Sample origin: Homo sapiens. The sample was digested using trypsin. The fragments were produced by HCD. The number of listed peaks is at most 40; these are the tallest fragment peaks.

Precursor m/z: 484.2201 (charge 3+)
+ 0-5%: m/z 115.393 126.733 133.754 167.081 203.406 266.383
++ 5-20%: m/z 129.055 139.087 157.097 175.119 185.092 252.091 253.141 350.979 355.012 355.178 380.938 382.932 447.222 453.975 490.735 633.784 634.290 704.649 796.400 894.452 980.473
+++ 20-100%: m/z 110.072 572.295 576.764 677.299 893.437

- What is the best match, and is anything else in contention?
  PSNGDSPSHPYHR [0.99]

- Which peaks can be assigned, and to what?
  y1 +R 175.119 | y4 +PYH 572.295 | y5^2 +H 355.178 | y7 +PS 893.437 | y7^2 447.222 | y8 +S 980.473 | y8^2 490.735 | y10^2 +GD 576.764 | y11^2 +N 633.784 | y12^2 +S 677.299 | b2 +PS 185.092 | b2-H2O 167.081 | a2 157.097 | H immonium 110.072 | y11^2 13C 634.290

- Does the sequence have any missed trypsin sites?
  None.

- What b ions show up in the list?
  b2.

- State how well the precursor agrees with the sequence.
  The computed m/z is 484.2201; the error is therefore 0.0 ppm.